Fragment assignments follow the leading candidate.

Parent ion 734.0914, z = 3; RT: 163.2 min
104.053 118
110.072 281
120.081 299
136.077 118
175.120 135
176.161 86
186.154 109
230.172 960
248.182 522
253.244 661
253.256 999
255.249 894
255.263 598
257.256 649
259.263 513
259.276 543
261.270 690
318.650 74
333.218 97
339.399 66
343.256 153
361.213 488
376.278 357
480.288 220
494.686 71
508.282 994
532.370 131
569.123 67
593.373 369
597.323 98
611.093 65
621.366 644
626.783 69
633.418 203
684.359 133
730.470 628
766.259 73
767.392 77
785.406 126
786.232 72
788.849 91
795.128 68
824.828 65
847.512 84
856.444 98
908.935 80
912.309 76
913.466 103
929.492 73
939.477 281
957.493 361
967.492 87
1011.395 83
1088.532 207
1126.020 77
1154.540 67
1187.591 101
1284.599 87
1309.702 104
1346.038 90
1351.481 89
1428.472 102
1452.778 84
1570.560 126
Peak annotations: 230.172 -> intact tag, 730.470 -> y5, 957.493 -> b7, 376.278 -> y1, 120.081 -> imm F, 939.477 -> b7-H2O, 1088.532 -> b8, 633.418 -> y4, 684.359 -> b4, 532.370 -> y3, 785.406 -> b5, 104.053 -> imm M, 136.077 -> imm Y, 856.444 -> b6, 597.323 -> b3, 1452.778 -> b12-H2O, 767.392 -> b5-H2O, 929.492 -> a7
Putative peptide: [+229.1629]-GYFSTATMVIAVPTGVK[+229.1629] [firm, 99%]
PTMs: a TMT 6/10/11-plex tag on the N-terminus and a TMT 6/10/11-plex tag on K17; Molecular formula: C96[13C]8H168N20[15N]2O27S; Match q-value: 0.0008; Observed mass: 2199.252 Da; Order taken from the database: G1-F3, V9-V12, G15-V16

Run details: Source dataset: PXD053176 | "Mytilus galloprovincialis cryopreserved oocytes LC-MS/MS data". The sample derives from Mytilus galloprovincialis. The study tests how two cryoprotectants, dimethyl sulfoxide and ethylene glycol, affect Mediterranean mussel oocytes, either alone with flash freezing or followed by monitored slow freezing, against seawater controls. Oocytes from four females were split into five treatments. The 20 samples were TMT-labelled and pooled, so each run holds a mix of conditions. Recorded for this sample: material: oocytes; multiplexed conditions: seawater control, DMSO 1.5 M, ethylene glycol 1.5 M, each cryoprotectant with flash freezing or monitored slow freezing; fraction: 8. Digestion was done with trypsin. MS used: LTQ Orbitrap Elite.